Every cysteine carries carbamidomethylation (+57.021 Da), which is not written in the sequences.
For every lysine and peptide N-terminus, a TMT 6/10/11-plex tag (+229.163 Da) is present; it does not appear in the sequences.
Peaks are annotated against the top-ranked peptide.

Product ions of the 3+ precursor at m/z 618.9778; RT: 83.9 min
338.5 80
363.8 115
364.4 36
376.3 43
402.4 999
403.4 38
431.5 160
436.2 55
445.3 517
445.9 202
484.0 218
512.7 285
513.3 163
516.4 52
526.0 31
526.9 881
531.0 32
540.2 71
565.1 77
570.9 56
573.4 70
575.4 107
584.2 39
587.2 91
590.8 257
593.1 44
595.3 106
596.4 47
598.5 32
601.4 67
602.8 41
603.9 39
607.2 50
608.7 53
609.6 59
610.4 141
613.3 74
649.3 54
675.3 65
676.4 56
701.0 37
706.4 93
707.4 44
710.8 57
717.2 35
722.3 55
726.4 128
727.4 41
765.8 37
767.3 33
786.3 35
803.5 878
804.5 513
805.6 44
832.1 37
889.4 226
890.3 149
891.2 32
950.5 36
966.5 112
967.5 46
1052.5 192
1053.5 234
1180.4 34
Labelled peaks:
y3	436.2
y5	649.3
y6	706.4
y7	803.5
y7++	402.4
y8	966.5
y8++	484.0
b3	595.3
b4	726.4
b4++	363.8
b5	889.4
b5++	445.3
b6	1052.5
b6++	526.9
b7++	575.4
b11++	767.3
b3 13C	596.4
y6 13C	707.4
b4 13C	727.4
y7 13C	804.5
b5 13C	890.3
y8 13C	967.5
Plausible peptides:
#1 HEVMYYPGNVNFR: 99%
PTMs: only the fixed ones; Calculated monoisotopic mass: 1853.9086 Da; Explained intensity: 64%; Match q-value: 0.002; Source protein: Cobalamin synthesis protein P47K (PAPYR_6463, A0ABQ8UME8); Position in protein: 810-822; Residues whose order the peaks leave open: H1-V3, N9-V10, F12-R13

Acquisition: Source organism: Paratrimastix pyriformis. Experimental condition: material: cells; tmt channels: differential centrifugation subcellular fractions (LOPIT). Protease for the digest: trypsin. Which instrument and fragmentation? Orbitrap Fusion and CID. Expect fragment mass errors of up to 0.5 m/z.